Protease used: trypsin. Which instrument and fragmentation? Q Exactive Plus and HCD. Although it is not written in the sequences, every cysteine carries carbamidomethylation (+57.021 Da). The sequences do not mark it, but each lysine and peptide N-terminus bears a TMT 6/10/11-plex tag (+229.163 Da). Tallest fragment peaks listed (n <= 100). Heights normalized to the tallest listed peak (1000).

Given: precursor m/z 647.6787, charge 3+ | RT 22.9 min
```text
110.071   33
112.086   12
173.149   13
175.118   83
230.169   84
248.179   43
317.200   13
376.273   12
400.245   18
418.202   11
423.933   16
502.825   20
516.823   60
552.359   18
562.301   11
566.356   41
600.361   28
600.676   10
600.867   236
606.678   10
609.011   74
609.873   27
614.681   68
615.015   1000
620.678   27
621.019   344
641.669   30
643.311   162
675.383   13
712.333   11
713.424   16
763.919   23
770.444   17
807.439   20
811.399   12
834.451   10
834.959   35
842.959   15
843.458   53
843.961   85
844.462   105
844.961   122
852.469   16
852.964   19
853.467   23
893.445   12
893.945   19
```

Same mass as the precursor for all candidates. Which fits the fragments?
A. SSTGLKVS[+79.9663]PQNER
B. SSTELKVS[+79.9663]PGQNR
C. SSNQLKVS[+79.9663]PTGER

A fits best.

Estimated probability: 0.99
Fragment assignments:
112.086 immonium R-NH3
175.118 y(1)
230.169 intact tag
317.200 b(1)
418.202 y(3)
516.823 b(6)++
562.301 b(4)
566.356 b(7)++
600.867 b(8)-H3PO4++
615.015 parent-H3PO4+++
641.669 parent-H2O+++
643.311 y(5)
675.383 b(5)
712.333 y(6)-H3PO4
713.424 b(10)-H3PO4++
763.919 y(12)-H3PO4++
770.444 b(11)-H3PO4++
811.399 y(7)-H3PO4
834.959 b(12)-H3PO4++